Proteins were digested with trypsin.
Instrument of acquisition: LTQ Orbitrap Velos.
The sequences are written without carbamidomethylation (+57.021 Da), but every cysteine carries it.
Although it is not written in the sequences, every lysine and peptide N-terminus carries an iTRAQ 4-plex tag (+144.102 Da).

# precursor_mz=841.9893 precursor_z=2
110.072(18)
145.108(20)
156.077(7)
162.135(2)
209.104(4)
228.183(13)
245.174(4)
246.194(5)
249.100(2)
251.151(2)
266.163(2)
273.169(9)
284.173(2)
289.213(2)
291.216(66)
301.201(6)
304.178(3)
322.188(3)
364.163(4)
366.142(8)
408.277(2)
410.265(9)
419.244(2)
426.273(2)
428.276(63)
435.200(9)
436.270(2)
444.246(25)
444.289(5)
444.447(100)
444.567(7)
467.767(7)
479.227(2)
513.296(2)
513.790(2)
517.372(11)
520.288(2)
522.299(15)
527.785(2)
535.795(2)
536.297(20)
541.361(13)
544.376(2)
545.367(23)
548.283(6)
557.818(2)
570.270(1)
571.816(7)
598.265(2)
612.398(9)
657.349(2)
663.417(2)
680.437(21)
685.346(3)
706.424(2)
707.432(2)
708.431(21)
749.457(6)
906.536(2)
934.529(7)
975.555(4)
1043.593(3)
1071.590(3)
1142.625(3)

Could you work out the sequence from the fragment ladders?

The neutral mass calculated from the precursor m/z 841.9893 and charge 2+ is 1681.964 Da.

We read the y series from the C-terminus, starting from water plus a proton (19.018):
y1 291.216: +272.198 = K(+144.10)
y2 428.276: +137.060 = H
y3 541.361: +113.085 = L/I
y4 612.398: +71.037 = A
y5 749.457: +137.059 = H
y7 975.555: +226.098 = possibly E + P
From the final y ion to the whole peptide (MH+): 707.42 = a gap, not read here

Starting from a proton (1.007), the b series reads from the N-terminus:
b1 273.169: +272.162 = Q with the terminal +144.10
b2 545.367: +272.198 = K(+144.10)
b3 708.431: +163.064 = Y
b5 934.529: +226.098 = possibly E + P
b6 1071.590: +137.061 = H
b7 1142.625: +71.035 = A
Subtracting water and the last b ion from MH+: 522.34 = a gap, not read here

Partial sequence: QKY<226.098>HALHK. Any L could be I.

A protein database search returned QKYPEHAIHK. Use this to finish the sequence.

226.098 Da is PE, whose residues add up to 226.095.
Total: 1681.963 Da calculated, 1681.964 Da from the precursor.

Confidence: firm
Peak identities:
| m/z | ion |
|---|---|
| 110.07 | imm. H |
| 209.10 | HA internal |
| 245.17 | a_1 |
| 251.15 | IH internal |
| 273.17 | b_1 |
| 291.22 | y_1 |
| 322.19 | HAI internal |
| 364.16 | PEH internal |
| 408.28 | KY-CO internal |
| 410.27 | y_2-H2O |
| 428.28 | y_2 |
| 435.20 | PEHA internal |
| 436.27 | KY internal |
| 467.77 | b_5++ |
| 517.37 | a_2 |
| 527.79 | b_6-NH3++ |
| 536.30 | b_6++ |
| 541.36 | y_3 |
| 545.37 | b_2 |
| 548.28 | PEHAI internal |
| 571.82 | b_7++ |
| 612.40 | y_4 |
| 680.44 | a_3 |
| 685.35 | PEHAIH internal |
| 708.43 | b_3 |
| 749.46 | y_5 |
| 906.54 | a_5 |
| 934.53 | b_5 |
| 975.56 | y_7 |
| 1043.59 | a_6 |
| 1071.59 | b_6 |
| 1142.63 | b_7 |